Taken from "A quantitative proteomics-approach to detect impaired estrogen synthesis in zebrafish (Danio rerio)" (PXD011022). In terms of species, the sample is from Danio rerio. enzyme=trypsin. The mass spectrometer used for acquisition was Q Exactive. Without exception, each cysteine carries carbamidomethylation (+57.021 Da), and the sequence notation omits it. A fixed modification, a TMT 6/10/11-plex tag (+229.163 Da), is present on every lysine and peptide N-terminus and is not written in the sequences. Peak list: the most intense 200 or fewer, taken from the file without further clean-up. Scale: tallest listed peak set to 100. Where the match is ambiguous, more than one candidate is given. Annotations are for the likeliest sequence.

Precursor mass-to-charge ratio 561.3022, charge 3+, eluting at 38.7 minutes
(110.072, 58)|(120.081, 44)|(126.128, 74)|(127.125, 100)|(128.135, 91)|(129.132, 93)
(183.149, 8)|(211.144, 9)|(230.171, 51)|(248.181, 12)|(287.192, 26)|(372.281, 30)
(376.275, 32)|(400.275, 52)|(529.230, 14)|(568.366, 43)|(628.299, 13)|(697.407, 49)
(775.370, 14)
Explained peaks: y4 (529.23), y5 +V (628.30), y6 +F (775.37), b1 +G (287.19), b2 +I (400.28), b4 +PA (568.37), b5 +E (697.41), a2 (372.28), internal IP-28 (183.15), internal IP (211.14), imm(H) (110.07), imm(F) (120.08), intact tag (230.17), reporter (126.13), reporter (127.13), reporter (128.14), reporter (129.13)
Candidate: GIPAEPLFVGHCR, near certain
Modified residues: only the fixed ones; Error: -7.4 ppm; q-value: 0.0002; Neutral mass: 1680.885 Da